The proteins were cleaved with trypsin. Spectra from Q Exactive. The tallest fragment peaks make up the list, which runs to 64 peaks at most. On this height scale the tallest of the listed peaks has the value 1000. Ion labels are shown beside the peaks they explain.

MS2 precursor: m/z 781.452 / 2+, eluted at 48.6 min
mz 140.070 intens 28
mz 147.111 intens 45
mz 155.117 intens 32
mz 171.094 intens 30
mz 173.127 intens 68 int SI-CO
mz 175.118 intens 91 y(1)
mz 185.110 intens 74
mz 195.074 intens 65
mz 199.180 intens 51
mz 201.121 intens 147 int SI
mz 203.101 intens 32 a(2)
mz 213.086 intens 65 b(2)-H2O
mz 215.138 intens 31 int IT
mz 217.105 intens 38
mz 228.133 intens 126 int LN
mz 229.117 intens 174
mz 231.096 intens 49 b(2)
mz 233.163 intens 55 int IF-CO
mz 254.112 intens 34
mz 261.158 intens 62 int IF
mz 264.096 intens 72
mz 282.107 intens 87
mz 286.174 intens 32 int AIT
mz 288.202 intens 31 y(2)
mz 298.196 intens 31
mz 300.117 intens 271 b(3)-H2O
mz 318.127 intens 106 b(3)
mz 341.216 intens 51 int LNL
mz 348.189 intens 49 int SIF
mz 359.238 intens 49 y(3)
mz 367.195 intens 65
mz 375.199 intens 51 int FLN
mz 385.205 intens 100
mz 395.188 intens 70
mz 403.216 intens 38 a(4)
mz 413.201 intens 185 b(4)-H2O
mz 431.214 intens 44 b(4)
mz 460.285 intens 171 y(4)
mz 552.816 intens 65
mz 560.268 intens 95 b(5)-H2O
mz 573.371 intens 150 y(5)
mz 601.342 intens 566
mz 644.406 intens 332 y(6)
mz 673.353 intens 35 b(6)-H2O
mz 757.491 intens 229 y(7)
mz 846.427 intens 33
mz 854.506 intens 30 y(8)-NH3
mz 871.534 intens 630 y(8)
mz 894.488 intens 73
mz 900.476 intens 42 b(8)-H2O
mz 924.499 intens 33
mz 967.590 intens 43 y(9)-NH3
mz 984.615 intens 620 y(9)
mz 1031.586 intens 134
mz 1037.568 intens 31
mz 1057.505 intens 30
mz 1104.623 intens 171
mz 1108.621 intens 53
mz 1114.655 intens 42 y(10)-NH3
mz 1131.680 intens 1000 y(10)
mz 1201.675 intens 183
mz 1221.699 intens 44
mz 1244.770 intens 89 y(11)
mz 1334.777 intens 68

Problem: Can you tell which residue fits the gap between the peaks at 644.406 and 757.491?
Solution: The step is 113.085; leucine or isoleucine (L/I) has residue mass 113.084 and matches it.

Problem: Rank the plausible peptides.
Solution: ETSIFLNLAITALR
Match confidence: 0.99

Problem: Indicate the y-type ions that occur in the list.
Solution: y1, y2, y3, y4, y5, y6, y7, y8, y9, y10 and y11.